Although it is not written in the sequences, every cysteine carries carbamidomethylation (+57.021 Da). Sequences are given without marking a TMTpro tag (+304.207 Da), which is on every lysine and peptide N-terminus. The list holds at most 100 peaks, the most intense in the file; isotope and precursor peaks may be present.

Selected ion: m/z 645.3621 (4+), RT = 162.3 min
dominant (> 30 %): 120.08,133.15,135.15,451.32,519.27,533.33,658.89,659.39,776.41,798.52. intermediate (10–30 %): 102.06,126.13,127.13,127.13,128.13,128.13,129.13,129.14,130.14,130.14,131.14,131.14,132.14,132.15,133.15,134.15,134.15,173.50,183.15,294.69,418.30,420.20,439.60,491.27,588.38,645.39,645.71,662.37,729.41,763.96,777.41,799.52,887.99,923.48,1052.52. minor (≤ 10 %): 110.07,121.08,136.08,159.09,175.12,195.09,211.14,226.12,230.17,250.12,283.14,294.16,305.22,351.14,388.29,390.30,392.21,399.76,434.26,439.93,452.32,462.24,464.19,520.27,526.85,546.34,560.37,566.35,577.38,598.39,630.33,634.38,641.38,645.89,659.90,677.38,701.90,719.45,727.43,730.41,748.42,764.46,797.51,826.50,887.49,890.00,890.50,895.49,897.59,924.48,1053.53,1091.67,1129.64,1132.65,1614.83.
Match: LDENFEPIPQGHVPLHK (secure)
Modifications: only the fixed ones; Formula: C106[13C]14H186N26[15N]4O32; Monoisotopic mass: 2577.4201 Da; Error: -0.3 ppm; Species: Mus musculus; Order taken from the database: P7-I8, P9-Q10, G11-H12, P14-L15
Marked peaks: 451.32 -> y1, 588.38 -> y2, 294.69 -> y2++, 798.52 -> y4, 399.76 -> y4++, 897.59 -> y5, 1091.67 -> y7, 546.34 -> y7++, 658.89 -> y9++, 439.60 -> y9+++, 763.96 -> y11++, 418.30 -> b1, 533.33 -> b2, 662.37 -> b3, 776.41 -> b4, 923.48 -> b5, 1052.52 -> b6, 390.30 -> a1, 634.38 -> a3, 748.42 -> a4, 895.49 -> a5, 183.15 -> internal PI-CO, 195.09 -> internal GH, 211.14 -> internal PI, 226.12 -> internal PQ, 283.14 -> internal PQG, 294.16 -> internal GHV, 420.20 -> internal PQGH, 519.27 -> internal PQGHV, 630.33 -> internal PIPQGH, 102.06 -> imm E, 110.07 -> imm H, 120.08 -> imm F, 305.22 -> cleaved tag, 126.13 -> reporter, 127.13 -> reporter, 127.13 -> reporter, 128.13 -> reporter, 128.13 -> reporter, 129.13 -> reporter, 129.14 -> reporter, 130.14 -> reporter, 130.14 -> reporter, 131.14 -> reporter, 131.14 -> reporter, 132.14 -> reporter, 132.15 -> reporter, 133.15 -> reporter, 133.15 -> reporter, 134.15 -> reporter, 134.15 -> reporter, 135.15 -> reporter, 121.08 -> imm F isotope, 439.93 -> y9+++ isotope, 452.32 -> y1 isotope, 520.27 -> internal PQGHV isotope, 659.39 -> y9++ isotope, 659.90 -> y9++ 2nd isotope, 764.46 -> y11++ isotope, 777.41 -> b4 isotope, 799.52 -> y4 isotope, 924.48 -> b5 isotope, 1053.53 -> b6 isotope

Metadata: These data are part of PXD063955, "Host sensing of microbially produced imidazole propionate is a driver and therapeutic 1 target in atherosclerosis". The sample is from Mus musculus. Digested with trypsin. Instrument: Orbitrap Fusion, HCD.